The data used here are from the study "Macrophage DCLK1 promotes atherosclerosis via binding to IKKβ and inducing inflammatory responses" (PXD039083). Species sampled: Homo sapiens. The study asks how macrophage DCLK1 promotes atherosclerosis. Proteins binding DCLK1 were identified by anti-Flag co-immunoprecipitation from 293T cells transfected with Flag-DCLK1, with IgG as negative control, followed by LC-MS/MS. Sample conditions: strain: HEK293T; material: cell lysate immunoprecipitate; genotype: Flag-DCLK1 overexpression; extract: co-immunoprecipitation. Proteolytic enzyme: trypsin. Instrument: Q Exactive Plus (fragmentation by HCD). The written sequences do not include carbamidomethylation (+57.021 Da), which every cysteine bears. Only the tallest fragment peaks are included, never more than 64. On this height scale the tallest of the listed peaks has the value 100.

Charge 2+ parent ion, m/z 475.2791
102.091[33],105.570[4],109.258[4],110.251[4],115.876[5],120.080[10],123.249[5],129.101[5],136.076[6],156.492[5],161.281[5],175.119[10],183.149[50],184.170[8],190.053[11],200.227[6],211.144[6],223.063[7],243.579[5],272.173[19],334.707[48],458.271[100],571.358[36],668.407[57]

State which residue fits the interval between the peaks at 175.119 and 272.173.
The separation is 97.054, consistent with proline (P) at residue mass 97.053.

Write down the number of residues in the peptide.
9 residues.

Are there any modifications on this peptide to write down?
Yes, modified as follows: cyclisation to pyroglutamate on the N-terminus.

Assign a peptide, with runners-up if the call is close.
[Gln->pyro-Glu]-QAVPISVPR
Certainty: confident
Lower-ranked matches: none

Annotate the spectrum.
y1	175.119
internal PI-CO	183.149
internal PI	211.144
y2	272.173
y6²⁺	334.707
y4	458.271
y5	571.358
y6	668.407

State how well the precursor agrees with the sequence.
The calculated m/z comes out at 475.2769, for an error of +4.6 ppm.

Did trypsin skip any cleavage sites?
No missed sites.